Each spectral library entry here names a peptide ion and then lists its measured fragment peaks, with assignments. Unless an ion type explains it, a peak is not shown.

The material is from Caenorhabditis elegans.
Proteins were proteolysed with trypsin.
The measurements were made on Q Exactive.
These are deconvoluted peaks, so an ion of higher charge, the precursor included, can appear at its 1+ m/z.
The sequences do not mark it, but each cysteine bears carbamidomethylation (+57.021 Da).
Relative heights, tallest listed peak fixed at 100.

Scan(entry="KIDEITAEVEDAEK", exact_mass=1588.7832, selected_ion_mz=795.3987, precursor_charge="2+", data=[
    (147.113, 30, "y(1)"),
    (242.185, 6, "b(2)"),
    (258.144, 5, "y(2)-H2O"),
    (347.190, 13, "y(3)"),
    (357.214, 15, "b(3)"),
    (358.161, 8, "IDE internal"),
    (462.218, 9, "y(4)"),
    (571.343, 14, "a(5)"),
    (591.264, 10, "y(5)"),
    (599.341, 14, "b(5)"),
    (786.884, 7, "p-NH3²⁺"),
    (890.409, 11, "y(8)"),
    (991.456, 100, "y(9)"),
    (1104.537, 12, "y(10)"),
    (1233.585, 7, "y(11)"),
    (1348.608, 86, "y(12)"),
    (1461.680, 9, "y(13)")
])
Reliability: high, 99%

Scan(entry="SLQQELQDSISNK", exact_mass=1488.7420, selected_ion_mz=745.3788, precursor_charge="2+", data=[
    (147.112, 51, "y(1)"),
    (173.128, 100, "a(2)"),
    (201.123, 13, "b(2)"),
    (348.188, 49, "y(3)"),
    (548.303, 12, "y(5)"),
    (663.330, 16, "y(6)"),
    (1144.547, 18, "y(10)-NH3"),
    (1161.569, 23, "y(10)"),
    (1271.627, 45, "y(11)-H2O")
])
Reliability: high, 99%

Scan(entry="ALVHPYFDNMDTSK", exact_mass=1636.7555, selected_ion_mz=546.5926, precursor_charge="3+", data=[
    (147.112, 23, "y(1)"),
    (157.133, 100, "a(2)"),
    (185.128, 36, "b(2)"),
    (216.135, 4, "y(2)-H2O"),
    (234.144, 34, "y(2)"),
    (335.191, 23, "y(3)"),
    (350.219, 7, "LVH internal"),
    (393.258, 8, "a(4)"),
    (421.253, 9, "b(4)"),
    (450.216, 26, "y(4)"),
    (581.251, 8, "y(5)"),
    (609.254, 4, "y(10)²⁺"),
    (653.373, 8, "a(6)"),
    (681.372, 9, "b(6)"),
    (695.305, 9, "y(6)"),
    (810.327, 12, "y(7)"),
    (943.478, 4, "b(8)"),
    (957.413, 6, "y(8)"),
    (1200.482, 27, "y(10)-NH3"),
    (1217.512, 51, "y(10)")
])
Reliability: high, 99%

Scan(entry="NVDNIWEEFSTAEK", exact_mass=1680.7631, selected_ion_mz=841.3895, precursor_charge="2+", data=[
    (147.113, 7, "y(1)"),
    (159.091, 7, "imm W"),
    (186.124, 82, "a(2)"),
    (214.119, 34, "b(2)"),
    (230.076, 11, "DN internal"),
    (329.144, 11, "b(3)"),
    (443.189, 7, "b(4)"),
    (535.275, 7, "y(5)"),
    (811.384, 9, "y(7)"),
    (940.423, 32, "y(8)"),
    (1126.508, 100, "y(9)")
])
Reliability: high, 99%

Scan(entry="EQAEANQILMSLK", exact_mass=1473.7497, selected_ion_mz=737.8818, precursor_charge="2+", data=[
    (147.112, 33, "y(1)"),
    (173.091, 9, "AE-CO internal"),
    (201.087, 59, "AE internal"),
    (240.097, 100, "b(2)-H2O"),
    (241.081, 8, "b(2)-NH3"),
    (243.108, 7, "NQ internal"),
    (258.108, 23, "b(2)"),
    (260.196, 15, "y(2)"),
    (272.124, 20, "AEA internal"),
    (311.134, 77, "b(3)-H2O"),
    (314.147, 5, "ANQ internal"),
    (329.145, 10, "b(3)"),
    (347.230, 52, "y(3)"),
    (440.178, 13, "b(4)-H2O"),
    (478.271, 52, "y(4)"),
    (591.352, 46, "y(5)"),
    (704.437, 34, "y(6)"),
    (753.309, 11, "b(7)-H2O"),
    (832.494, 11, "y(7)"),
    (866.408, 5, "b(8)-H2O"),
    (946.533, 57, "y(8)"),
    (1017.570, 66, "y(9)"),
    (1146.606, 25, "y(10)"),
    (1217.648, 75, "y(11)")
])
Reliability: high, 99%